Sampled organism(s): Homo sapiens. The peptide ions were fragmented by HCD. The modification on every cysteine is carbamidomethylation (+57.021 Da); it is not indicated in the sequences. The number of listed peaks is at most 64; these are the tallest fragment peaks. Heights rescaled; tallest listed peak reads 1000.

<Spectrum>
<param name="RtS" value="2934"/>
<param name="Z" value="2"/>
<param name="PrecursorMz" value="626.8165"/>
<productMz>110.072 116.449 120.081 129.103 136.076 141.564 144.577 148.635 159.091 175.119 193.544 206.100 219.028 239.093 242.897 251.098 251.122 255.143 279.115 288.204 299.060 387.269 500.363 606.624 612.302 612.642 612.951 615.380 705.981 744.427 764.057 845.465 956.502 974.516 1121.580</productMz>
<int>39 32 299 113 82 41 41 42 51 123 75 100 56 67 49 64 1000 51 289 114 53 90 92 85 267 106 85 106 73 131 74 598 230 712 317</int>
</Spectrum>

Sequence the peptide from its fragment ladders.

Precursor: m/z 626.8165; charge: 2+; neutral mass: 1251.618 Da.

With water plus a proton (19.018) as the starting point, the y ladder from the C-terminus reads:
y1 175.119: +156.101 = R
y2 288.204: +113.085 = L/I
y3 387.269: +99.065 = V
y4 500.363: +113.094 = L/I
y5 615.380: +115.017 = D
y6 744.427: +129.047 = E
y7 845.465: +101.038 = T
y8 974.516: +129.051 = E
y9 1121.580: +147.064 = F
Subtract the last y ion from the whole peptide (MH+): 131.05 = M

The assignment is MFETEDLVLR, and calculation gives its mass as 1251.617 Da. Note that the steps do not separate L from I.

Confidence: secure
Peak annotations: 120.081 = imm(F), 175.119 = y1, 251.122 = a2, 279.115 = b2, 288.204 = y2, 387.269 = y3, 500.363 = y4, 615.380 = y5, 744.427 = y6, 845.465 = y7, 956.502 = y8-H2O, 974.516 = y8, 1121.580 = y9